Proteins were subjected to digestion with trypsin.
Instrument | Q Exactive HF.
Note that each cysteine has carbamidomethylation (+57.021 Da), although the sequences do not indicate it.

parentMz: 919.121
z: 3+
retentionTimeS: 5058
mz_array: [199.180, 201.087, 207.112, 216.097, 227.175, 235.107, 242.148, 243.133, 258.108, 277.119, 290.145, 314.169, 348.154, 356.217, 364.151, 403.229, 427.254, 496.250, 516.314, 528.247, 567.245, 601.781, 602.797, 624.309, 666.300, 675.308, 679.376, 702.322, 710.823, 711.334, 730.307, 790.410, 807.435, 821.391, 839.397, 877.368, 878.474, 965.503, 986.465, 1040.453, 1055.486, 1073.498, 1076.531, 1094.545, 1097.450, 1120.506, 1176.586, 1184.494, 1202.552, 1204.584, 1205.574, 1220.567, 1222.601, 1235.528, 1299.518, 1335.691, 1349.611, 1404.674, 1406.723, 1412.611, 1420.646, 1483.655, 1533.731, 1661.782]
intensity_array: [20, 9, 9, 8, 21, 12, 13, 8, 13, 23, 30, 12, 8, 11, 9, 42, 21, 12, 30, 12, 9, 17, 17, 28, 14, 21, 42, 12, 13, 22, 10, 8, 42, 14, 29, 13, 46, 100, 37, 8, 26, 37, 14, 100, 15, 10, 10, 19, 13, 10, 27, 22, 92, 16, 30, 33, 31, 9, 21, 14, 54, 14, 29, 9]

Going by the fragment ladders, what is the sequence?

A precursor at m/z 919.121 with charge 3+ means a neutral mass of 2754.341 Da.

y series, C-terminal residue first, counted from water plus a proton (19.018):
y2 290.145: +271.127 = a gap that may be D + R (this step gives no order)
y3 403.229: +113.084 = L/I
y4 516.314: +113.085 = L/I
y5 679.376: +163.062 = Y
y6 807.435: +128.059 = Q
y7 878.474: +71.039 = A
y8 965.503: +87.029 = S
y9 1094.545: +129.042 = E
y10 1222.601: +128.056 = Q
y11 1335.691: +113.090 = L/I
y12 1406.723: +71.032 = A
Remaining mass between the last y ion and MH+: 1348.63 = a gap, left open

b-ion ladder, read starting at the N-terminus, from a single proton (1.007):
b 496.250: +495.243 = a gap, left open
b 624.309: +128.059 = Q
b 711.334: +87.025 = S
b 839.397: +128.063 = Q
b 986.465: +147.068 = F
b 1073.498: +87.033 = S
b 1220.567: +147.069 = F
b 1349.611: +129.044 = E
b 1420.646: +71.035 = A
b 1533.731: +113.085 = L/I
b 1661.782: +128.051 = Q

Sequence with mass gaps: <gap 495.243>QSQFSFEALQESAQYLL<gap 271.127>. I and L are not distinguished.

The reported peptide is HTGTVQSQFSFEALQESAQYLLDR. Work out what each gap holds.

HTGTV weighs 495.244, for the gap of 495.243.
DR weighs 271.128, for the gap of 271.127.
Its calculated mass is 2754.325 Da, and the precursor gives 2754.341.

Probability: 0.90
What each peak is: 1094.545: y9 | 965.503: y8 | 1222.601: y10 | 1420.646: b13 | 878.474: y7 | 807.435: y6 | 679.376: y5 | 403.229: y3 | 986.465: b9 | 1073.498: b10 | 1335.691: y11 | 1349.611: b12 | 290.145: y2 | 516.314: y4 | 1533.731: b14 | 839.397: b8 | 624.309: b6 | 1205.574: y10-NH3 | 1055.486: b10-H2O | 277.119: internal-FE | 711.334: b7 | 1220.567: b11 | 227.175: internal-LL | 1406.723: y12 | 675.308: b12++ | 199.180: internal-LL-CO | 602.797: y10-H2O++ | 601.781: b11-H2O++ | 666.300: b12-H2O++ | 821.391: b8-H2O | 1076.531: y9-H2O | 710.823: b13++ | 1202.552: b11-H2O | 258.108: internal-QE | 242.148: internal-LQ | 528.247: b10-H2O++ | 235.107: internal-FS | 496.250: b5 | 314.169: internal-EAL | 1120.506: b20++ | 1204.584: y10-H2O | 364.151: internal-SFE | 1661.782: b15 | 201.087: internal-EA | 207.112: internal-FS-CO | 216.097: internal-QS | 790.410: y6-NH3 | 348.154: internal-FEA